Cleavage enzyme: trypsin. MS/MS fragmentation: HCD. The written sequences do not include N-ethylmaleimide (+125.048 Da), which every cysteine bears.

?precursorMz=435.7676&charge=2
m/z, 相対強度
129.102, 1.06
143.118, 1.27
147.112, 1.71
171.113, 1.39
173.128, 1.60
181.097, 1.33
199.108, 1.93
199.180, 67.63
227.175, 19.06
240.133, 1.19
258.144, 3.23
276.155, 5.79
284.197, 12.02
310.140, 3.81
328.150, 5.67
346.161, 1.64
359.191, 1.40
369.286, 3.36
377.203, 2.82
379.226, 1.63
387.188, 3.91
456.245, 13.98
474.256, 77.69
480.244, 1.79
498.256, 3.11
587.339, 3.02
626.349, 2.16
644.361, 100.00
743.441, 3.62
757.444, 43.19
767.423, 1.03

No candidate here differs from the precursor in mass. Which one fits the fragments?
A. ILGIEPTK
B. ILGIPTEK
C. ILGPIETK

B - ILGIPTEK. Number of matched b and y ions: 8 for A, 10 for B and 8 for C.

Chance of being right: 99%
Fragment annotation: 129.10 [y1-H2O], 143.12 [internal LG-CO], 147.11 [y1], 171.11 [internal LG], 181.10 [internal PT-H2O], 199.11 [internal PT], 199.18 [a2], 227.18 [b2], 258.14 [y2-H2O], 276.16 [y2], 284.20 [b3], 310.14 [internal PTE-H2O], 328.15 [internal PTE], 359.19 [y3-H2O], 377.20 [y3], 379.23 [y7²⁺], 456.25 [y4-H2O], 474.26 [y4], 587.34 [y5], 626.35 [y6-H2O], 644.36 [y6], 757.44 [y7]